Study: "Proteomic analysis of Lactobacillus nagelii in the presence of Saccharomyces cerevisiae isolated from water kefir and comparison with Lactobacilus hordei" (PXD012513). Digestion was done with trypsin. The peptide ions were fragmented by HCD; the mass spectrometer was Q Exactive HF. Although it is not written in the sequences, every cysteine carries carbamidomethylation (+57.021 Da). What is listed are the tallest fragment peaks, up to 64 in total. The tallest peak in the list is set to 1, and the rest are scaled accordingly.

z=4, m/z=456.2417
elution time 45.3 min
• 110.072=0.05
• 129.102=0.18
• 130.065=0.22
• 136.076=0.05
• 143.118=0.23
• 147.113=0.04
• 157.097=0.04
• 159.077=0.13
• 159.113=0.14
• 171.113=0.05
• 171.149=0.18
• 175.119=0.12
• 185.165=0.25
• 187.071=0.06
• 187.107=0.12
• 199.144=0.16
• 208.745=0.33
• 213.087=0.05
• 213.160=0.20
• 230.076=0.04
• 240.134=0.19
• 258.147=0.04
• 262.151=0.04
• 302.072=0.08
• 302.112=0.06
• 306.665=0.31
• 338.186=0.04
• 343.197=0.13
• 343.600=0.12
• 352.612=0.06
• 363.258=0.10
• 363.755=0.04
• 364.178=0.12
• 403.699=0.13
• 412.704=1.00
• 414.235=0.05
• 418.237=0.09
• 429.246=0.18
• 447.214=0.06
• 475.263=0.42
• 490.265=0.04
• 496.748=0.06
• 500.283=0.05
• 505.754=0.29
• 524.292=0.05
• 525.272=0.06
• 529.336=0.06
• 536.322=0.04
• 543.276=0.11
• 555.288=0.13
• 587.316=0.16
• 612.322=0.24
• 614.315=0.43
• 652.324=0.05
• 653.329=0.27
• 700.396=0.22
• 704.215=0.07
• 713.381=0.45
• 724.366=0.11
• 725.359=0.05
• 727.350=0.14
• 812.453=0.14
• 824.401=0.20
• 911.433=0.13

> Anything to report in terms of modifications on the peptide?
No.

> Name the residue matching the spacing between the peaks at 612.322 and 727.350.
Observed 115.028, residue mass 115.027, matched to aspartate (D).

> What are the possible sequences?
GLEKDAVVVSPDHGGVSR, 99%

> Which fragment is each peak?
175.119: y(1), 262.151: y(2), 418.237: y(4), 475.263: y(5), 612.322: y(6), 306.665: y(6)++, 727.350: y(7), 364.178: y(7)++, 824.401: y(8), 412.704: y(8)++, 911.433: y(9), 505.754: y(10)++, 555.288: y(11)++, 171.113: b(2), 543.276: b(5), 614.315: b(6), 713.381: b(7), 812.453: b(8), 403.699: y(8)-H2O++, 447.214: y(9)-H2O++, 496.748: y(10)-H2O++, 525.272: b(5)-H2O, 143.118: a(2), 129.102: int GV-CO, 157.097: int GV, 159.077: int DA-CO, 159.113: int VS-CO, 171.149: int VV-CO, 187.071: int DA, 187.107: int VS, 199.144: int VV, 213.087: int PD, 240.134: int EK-H2O, 258.147: int EK, 414.235: int KDAV, 110.072: imm H

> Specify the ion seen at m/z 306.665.
At m/z 306.665 the ion is y(6)++, which denotes the last 6 residues (HGGVSR), charge 2+.

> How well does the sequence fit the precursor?
Theoretical m/z 456.2418; mass error -0.2 ppm.

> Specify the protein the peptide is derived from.
Ribose-phosphate pyrophosphokinase (prs, A0A3Q8CSB6, Liquorilactobacillus hordei), residues 165 to 182.

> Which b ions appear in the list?
b2, b5, b6, b7 and b8.